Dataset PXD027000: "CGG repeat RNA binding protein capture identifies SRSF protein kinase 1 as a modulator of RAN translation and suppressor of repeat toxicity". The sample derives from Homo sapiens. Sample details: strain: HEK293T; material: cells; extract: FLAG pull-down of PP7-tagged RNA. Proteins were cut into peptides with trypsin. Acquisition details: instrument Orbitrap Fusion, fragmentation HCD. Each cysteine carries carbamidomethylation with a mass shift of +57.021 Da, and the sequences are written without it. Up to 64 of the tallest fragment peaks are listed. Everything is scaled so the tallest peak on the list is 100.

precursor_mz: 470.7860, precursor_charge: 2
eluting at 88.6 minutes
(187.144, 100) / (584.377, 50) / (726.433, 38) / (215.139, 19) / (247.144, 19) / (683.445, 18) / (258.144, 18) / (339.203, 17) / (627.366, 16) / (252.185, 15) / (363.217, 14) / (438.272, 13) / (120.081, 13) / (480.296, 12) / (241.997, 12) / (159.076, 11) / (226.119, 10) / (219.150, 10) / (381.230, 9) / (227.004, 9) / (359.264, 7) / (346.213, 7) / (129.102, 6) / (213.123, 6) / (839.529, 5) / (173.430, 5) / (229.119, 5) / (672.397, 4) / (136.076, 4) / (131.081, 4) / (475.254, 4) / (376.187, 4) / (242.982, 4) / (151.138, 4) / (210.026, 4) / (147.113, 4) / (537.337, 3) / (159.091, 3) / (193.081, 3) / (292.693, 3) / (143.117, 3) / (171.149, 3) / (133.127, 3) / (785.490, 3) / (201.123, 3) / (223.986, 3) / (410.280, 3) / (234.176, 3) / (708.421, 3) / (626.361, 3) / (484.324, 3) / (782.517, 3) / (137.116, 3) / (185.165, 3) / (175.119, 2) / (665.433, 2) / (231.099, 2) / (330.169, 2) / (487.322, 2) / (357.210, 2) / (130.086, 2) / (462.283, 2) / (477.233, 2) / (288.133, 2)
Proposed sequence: TIVFVETK(+4) 0.50 or TLVFVETK(+4) 0.50
The sequence fits with Ile and with Leu.
Precursor neutral mass: 939.557 Da
Fragment ions, taking the likeliest candidate: 120.081 imm F, 133.127 y1-H2O, 151.138 y1, 187.144 a2, 201.123 int(VE-CO), 215.139 b2, 219.150 int(VF-CO), 229.119 int(VE), 231.099 int(ET), 234.176 y2-H2O, 247.144 int(VF), 252.185 y2, 346.213 int(VFV), 363.217 y3-H2O, 376.187 int(FVE), 381.230 y3, 462.283 y4-H2O, 475.254 int(VFVE), 477.233 int(FVET), 480.296 y4, 627.366 y5, 708.421 y6-H2O, 726.433 y6